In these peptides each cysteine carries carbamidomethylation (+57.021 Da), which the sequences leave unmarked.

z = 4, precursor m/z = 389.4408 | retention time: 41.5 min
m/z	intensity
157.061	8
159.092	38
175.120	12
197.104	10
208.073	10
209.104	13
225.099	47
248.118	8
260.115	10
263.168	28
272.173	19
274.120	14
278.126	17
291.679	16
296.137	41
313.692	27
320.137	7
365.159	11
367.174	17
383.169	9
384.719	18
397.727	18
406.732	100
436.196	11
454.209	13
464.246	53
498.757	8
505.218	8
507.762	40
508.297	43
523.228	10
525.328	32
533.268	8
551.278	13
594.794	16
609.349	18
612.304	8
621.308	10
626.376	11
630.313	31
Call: ASHASSSDWTPRPR
Assignment confidence: very strong
Close rivals: none in contention
Mods: none
Formula: C65H99N23O22
Bonds covered: 10 of 13
Species: Homo sapiens
Order taken from the database: A1-H3, P11-R12
Assignments: {"159.092": "imm W", "175.120": "y1", "197.104": "int(SH-CO)", "209.104": "int(HA)", "225.099": "int(SH)", "263.168": "y4++", "272.173": "y2", "278.126": "b3-H2O", "296.137": "b3", "313.692": "y5++", "367.174": "b4", "383.169": "int(SHAS)", "397.727": "y6-H2O++", "406.732": "y6++", "436.196": "b5-H2O", "454.209": "b5", "464.246": "y7++", "498.757": "y8-H2O++", "507.762": "y8++", "508.297": "y4-NH3", "523.228": "b6-H2O", "525.328": "y4", "551.278": "y9++", "594.794": "y10++", "609.349": "y5-NH3", "621.308": "y11-H2O++", "626.376": "y5", "630.313": "y11++"}

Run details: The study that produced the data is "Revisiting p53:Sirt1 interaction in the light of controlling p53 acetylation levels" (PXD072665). The sample analysed here came from Homo sapiens. The sample: material: recombinant acetylated p53 with Sirt1; genotype: p53 wild type (tetrameric), acetylated by p300; treatment: Sirt1 deacetylation with NAD+; time: 0 min after Sirt1 addition; extract: ArgC digest. The method of fragmentation was HCD.